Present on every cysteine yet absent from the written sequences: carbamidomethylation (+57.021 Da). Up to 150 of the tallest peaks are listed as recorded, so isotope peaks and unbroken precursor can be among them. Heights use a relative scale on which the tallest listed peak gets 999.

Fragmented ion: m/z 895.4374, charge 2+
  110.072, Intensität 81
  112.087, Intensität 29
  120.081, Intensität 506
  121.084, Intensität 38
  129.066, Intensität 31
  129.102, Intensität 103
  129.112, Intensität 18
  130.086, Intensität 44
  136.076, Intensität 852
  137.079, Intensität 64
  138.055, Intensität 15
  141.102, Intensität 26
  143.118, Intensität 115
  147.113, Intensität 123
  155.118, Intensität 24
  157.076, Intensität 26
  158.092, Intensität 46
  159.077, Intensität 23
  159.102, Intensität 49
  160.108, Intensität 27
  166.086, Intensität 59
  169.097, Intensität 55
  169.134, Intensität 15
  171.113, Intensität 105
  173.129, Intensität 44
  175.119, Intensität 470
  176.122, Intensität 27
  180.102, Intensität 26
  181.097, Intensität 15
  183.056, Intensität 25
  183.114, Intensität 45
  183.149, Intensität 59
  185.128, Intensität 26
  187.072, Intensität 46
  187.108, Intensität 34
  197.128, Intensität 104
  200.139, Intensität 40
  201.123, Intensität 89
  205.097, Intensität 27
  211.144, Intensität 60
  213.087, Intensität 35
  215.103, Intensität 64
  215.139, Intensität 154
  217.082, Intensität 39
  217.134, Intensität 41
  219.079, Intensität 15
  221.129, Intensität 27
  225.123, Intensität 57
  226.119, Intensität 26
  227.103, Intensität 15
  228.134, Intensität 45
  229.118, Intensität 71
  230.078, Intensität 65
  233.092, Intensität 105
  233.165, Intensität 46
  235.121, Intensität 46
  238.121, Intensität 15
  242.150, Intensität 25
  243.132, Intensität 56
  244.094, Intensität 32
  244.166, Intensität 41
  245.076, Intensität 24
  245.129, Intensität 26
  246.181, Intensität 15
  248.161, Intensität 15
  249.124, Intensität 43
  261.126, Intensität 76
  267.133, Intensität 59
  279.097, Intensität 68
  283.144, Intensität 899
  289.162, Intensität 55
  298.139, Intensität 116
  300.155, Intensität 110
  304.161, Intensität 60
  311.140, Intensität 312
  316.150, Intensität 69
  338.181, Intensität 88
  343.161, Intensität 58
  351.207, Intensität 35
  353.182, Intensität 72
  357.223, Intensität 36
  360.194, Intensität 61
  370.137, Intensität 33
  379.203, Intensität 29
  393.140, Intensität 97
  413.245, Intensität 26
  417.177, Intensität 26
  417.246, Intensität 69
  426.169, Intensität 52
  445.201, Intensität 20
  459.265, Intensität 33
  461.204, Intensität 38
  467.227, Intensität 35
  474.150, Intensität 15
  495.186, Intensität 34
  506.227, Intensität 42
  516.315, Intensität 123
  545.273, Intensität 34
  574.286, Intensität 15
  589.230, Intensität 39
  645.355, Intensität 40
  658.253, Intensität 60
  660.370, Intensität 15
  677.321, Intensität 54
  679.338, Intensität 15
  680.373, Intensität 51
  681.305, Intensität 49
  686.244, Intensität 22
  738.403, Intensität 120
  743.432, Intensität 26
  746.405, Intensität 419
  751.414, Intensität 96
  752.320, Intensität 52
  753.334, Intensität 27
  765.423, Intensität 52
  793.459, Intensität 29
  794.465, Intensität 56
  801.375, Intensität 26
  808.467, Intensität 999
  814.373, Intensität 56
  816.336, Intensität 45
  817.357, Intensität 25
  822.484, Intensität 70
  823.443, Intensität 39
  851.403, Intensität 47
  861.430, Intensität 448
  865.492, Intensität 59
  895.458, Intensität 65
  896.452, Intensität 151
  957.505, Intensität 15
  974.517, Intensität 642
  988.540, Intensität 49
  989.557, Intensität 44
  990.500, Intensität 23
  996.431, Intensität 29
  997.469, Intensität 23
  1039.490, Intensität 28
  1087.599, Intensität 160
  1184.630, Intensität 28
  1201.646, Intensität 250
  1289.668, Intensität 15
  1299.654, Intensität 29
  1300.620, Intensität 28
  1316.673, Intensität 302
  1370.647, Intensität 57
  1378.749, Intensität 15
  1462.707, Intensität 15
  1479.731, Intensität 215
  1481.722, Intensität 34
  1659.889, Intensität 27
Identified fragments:
283.14,a_2
136.08,imm Y
974.52,y_8
120.08,imm F
175.12,y_1
861.43,y_7
746.41,y_6
311.14,b_2
1316.67,y_11
1201.65,y_10
1479.73,y_12
1087.60,y_9
215.14,internal-LE-CO
516.32,y_4
393.14,internal-YDN
201.12,internal-LD-CO
229.12,internal-LD
417.25,y_3
279.10,internal-YD
230.08,internal-DN
137.08,imm Y iso1
304.16,y_2
343.16,internal-DNL
225.12,internal-LE-H2O
243.13,internal-LE
426.17,internal-FYD
158.09,y_1-NH3
228.13,internal-NL
506.23,internal-YDNL
645.36,y_5
200.14,internal-NL-CO
217.08,internal-DT
589.23,b_4
121.08,imm F iso1
112.09,imm R-NH3
1299.65,y_11-NH3
176.12,y_1 iso1
686.24,b_5-NH3
129.11,imm R
1462.71,y_12-NH3
Best match: YFYDNLLDTEVLER
Confidence in the match: 0.99
Modified residues: none
Calculated monoisotopic mass: 1788.8570 Da
Precursor error: +1.8 ppm
Matched intensity: 54%
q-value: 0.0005
Observed mass: 1788.860 Da

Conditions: The study covers Spodoptera frugiperda and Trichoplusia ni. Recorded for this sample: strain: Sf21; material: cells; extract: tryptic peptides, high pH reversed-phase prefractionated; method: MaxQuant Andromeda peak list, HCD FTMS. The digestion used trypsin. Fragments with a clear isotope pattern were recalculated as singly charged ions.